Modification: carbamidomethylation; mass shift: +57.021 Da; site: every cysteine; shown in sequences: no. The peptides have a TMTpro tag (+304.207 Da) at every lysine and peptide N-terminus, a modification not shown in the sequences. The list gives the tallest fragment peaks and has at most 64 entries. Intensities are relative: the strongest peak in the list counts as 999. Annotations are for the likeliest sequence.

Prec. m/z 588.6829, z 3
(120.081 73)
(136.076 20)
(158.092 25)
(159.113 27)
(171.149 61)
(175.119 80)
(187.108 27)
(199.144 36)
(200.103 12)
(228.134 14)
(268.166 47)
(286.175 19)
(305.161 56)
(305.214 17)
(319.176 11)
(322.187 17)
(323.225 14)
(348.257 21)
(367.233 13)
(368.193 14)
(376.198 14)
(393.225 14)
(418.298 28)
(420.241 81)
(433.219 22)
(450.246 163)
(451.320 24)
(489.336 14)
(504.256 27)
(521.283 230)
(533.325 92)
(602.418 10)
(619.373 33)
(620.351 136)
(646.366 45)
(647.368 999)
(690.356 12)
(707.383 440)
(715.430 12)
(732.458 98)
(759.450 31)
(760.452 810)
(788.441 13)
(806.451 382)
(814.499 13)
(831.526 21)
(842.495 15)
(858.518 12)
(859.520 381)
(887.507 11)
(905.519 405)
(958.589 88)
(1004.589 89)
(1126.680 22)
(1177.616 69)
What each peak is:
120.081 → immonium F
158.092 → y1-17
159.113 → int VS-28
171.149 → int VV-28
175.119 → y1
187.108 → int VS
199.144 → int VV
200.103 → int AGA
228.134 → int LN
268.166 → int VVS-18
286.175 → int VVS
305.161 → y2-17
305.214 → cleaved tag
322.187 → y2
376.198 → y3-17
393.225 → y3
420.241 → b1
433.219 → y4-17
450.246 → y4
504.256 → y5-17
521.283 → y5
533.325 → b2
619.373 → a3
620.351 → y6
647.368 → b3
690.356 → y7-17
707.383 → y7
732.458 → a4
760.452 → b4
788.441 → y8-18
806.451 → y8
831.526 → a5
842.495 → b5-17
859.520 → b5
887.507 → y9-18
905.519 → y9
958.589 → b6
1004.589 → y10
1126.680 → b8-18
Likeliest peptide: DLNIVVVSVAGAFR (very strong)
Modifications: only the fixed ones | Elemental formula: C74[13C]7H135N19[15N]2O22 | Theoretical neutral mass: 1763.0266 Da | Cleavages seen: 13 of 13 | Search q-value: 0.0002 | Observed mass: 1763.027 Da

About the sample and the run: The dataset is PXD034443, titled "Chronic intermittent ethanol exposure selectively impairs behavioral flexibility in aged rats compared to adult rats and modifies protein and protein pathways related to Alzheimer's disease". The sample was sourced from Rattus norvegicus. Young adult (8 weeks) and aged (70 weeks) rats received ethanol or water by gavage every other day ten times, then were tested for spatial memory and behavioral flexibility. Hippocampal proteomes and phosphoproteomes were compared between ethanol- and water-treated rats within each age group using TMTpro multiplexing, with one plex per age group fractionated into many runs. The sample: material: hippocampus; time: aged (70 weeks old at start); tmt mix: ethanol gavage and water gavage rats; fraction: 20. Cleavage enzyme: trypsin. Source instrument: Q Exactive HF.